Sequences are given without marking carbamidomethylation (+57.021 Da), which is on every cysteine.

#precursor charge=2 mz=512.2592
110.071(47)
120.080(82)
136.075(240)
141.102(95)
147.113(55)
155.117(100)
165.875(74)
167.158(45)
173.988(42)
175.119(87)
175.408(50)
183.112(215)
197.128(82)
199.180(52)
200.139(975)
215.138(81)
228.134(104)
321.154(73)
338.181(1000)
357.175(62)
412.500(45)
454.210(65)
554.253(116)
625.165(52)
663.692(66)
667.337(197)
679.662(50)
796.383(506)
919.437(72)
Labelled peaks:
Imm-Y: 136.075
y1: 175.119
LT-H2O internal: 197.128
a2: 200.139
LT internal: 215.138
b2: 228.134
y2-NH3: 321.154
y2: 338.181
b3: 357.175
y4: 554.253
y5: 667.337
y6: 796.383
Candidate peptides:
- NIELTDYR [firm, 99%]
PTMs: none
Calculated monoisotopic mass: 1022.5033 Da
Mass error: +0.6 ppm
From protein: 2-isopropylmalate synthase (leuA, A0AAP3YBW0)
Residues: 444-451
Protein's organism: Bacillus amyloliquefaciens
Measured neutral mass: 1022.504 Da
Order taken from the database: N1-I2, T5-D6

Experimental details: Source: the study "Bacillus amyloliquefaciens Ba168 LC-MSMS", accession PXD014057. This sample is of Bacillus amyloliquefaciens origin. Experimental condition: strain: Ba168 (CGMCC 6462); material: culture supernatant proteins; medium: inorganic nitrogen medium (glucose, ammonium sulfate); time: 72 h; extract: ammonium sulfate precipitate, tryptic digest. Proteins were subjected to digestion with trypsin. Instrument of acquisition: Q Exactive.